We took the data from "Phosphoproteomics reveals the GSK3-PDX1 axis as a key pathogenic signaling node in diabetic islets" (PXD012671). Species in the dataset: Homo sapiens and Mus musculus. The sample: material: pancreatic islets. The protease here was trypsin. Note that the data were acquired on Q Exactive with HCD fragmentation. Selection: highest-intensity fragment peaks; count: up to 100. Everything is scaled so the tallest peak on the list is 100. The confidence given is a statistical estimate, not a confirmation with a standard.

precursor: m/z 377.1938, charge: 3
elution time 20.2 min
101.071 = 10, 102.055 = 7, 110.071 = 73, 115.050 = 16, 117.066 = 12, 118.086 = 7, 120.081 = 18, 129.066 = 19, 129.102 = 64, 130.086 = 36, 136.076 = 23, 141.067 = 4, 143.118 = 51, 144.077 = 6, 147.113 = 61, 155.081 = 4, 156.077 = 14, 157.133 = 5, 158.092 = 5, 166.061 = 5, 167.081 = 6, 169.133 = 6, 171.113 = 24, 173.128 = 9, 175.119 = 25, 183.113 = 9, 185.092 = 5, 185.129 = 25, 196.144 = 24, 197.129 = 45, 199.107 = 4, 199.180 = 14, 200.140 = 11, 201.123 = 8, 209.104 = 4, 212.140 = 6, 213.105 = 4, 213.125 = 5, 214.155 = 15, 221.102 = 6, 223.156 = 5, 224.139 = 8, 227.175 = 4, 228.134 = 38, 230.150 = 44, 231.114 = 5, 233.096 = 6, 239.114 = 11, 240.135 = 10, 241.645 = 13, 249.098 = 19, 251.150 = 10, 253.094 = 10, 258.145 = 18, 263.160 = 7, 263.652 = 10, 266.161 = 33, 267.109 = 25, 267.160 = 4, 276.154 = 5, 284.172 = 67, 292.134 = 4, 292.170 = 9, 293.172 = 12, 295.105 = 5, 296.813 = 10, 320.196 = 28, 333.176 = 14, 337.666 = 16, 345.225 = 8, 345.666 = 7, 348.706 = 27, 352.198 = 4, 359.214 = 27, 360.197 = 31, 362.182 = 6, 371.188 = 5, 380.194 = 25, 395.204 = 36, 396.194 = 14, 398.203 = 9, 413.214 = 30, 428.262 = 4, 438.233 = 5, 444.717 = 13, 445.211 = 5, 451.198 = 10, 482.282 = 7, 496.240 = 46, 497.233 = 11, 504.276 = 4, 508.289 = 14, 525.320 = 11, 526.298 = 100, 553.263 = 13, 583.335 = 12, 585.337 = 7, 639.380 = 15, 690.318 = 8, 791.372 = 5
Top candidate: QIPTHDYQK
Confidence in the match: secure, 99%
PTMs: none | Formula: C50H76N14O16 | Monoisotopic mass: 1128.5564 Da | Mass error: +2.8 ppm | Cleavages seen: 6 of 8 | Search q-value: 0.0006
Fragment annotation: 147.11 -> y(1), 438.23 -> y(3), 553.26 -> y(4), 690.32 -> y(5), 345.67 -> y(5)++, 791.37 -> y(6), 396.19 -> y(6)++, 444.72 -> y(7)++, 296.81 -> y(7)+++, 129.10 -> y(1)-H2O, 130.09 -> y(1)-NH3, 258.15 -> y(2)-NH3, 224.14 -> b(2)-H2O, 337.67 -> b(6)-H2O++, 101.07 -> a(1), 214.16 -> a(2), 371.19 -> p-H2O+++, 110.07 -> Imm-H, 136.08 -> Imm-Y